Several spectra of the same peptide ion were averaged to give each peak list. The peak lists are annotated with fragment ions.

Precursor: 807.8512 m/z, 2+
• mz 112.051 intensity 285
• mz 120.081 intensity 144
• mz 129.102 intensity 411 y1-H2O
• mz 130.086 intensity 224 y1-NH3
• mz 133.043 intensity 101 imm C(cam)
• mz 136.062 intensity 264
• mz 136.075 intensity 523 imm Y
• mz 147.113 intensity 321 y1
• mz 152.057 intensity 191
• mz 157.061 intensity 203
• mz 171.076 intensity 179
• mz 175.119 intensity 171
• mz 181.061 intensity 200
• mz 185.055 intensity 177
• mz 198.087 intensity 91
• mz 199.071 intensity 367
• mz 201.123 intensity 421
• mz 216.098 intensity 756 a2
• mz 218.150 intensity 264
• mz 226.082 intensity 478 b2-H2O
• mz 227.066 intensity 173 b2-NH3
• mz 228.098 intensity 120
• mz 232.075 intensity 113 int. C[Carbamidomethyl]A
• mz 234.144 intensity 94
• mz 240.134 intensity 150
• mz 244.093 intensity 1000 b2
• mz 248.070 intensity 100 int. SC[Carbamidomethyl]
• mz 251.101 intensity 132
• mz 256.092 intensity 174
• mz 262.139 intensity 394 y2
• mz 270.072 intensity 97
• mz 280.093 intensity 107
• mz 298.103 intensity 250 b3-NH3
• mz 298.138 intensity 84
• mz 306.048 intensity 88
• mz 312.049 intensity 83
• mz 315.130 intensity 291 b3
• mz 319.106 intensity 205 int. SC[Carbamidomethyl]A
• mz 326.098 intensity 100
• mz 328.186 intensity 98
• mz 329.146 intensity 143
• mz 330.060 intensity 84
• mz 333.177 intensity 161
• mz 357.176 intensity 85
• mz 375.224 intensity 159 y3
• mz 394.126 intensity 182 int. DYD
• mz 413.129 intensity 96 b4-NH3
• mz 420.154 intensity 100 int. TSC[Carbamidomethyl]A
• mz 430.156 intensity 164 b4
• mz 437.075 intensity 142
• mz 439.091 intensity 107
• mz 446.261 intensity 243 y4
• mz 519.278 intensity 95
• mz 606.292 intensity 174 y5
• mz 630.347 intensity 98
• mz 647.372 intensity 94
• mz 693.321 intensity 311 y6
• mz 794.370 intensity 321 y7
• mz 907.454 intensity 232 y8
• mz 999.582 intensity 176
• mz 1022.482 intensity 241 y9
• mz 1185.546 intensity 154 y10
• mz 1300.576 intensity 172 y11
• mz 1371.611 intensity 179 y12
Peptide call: NEADYDLTSC[Carbamidomethyl]AIDK [near certain]
Modified residues: carbamidomethylation on C10; Elemental formula: C66H103N17O28S; Monoisotopic mass: 1613.6879 Da; Matched intensity: 60%; Order taken from the database: N1-E2

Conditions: Sample origin: Escherichia coli. The fragmentation method was HCD.